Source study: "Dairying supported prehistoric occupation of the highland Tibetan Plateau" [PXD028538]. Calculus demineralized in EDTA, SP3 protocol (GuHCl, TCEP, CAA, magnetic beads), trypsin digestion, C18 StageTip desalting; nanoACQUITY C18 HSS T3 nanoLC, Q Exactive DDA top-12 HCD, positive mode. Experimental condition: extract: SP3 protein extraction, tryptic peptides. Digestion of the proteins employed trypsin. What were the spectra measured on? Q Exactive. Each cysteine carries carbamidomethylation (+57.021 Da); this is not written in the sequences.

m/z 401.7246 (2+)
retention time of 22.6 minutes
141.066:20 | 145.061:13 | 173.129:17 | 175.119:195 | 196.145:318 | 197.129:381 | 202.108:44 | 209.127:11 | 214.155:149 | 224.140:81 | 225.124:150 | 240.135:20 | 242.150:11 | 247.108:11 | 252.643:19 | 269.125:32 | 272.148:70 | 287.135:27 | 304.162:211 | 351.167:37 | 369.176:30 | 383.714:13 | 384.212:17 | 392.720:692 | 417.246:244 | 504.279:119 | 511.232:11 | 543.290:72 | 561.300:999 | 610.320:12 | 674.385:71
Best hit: QLGSLQ(+0.98)R - 99%
Modified residues: deamidation on Q6; Monoisotopic mass: 801.4345 Da; Mass error: +0.2 ppm; Explained intensity: 77%; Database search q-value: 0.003; Order not shown by the fragments: none
Matched peaks: 145.061 int. GS | 175.119 y1 | 214.155 a2 | 224.140 b2-18 | 225.124 b2-17 | 242.150 b2 | 252.643 y4^2 | 272.148 y5-18^2 | 287.135 y2-17 | 304.162 y2 | 369.176 b4-17 | 392.720 precursor-18^2 | 417.246 y3 | 504.279 y4 | 543.290 y5-18 | 561.300 y5 | 610.320 b6-18 | 674.385 y6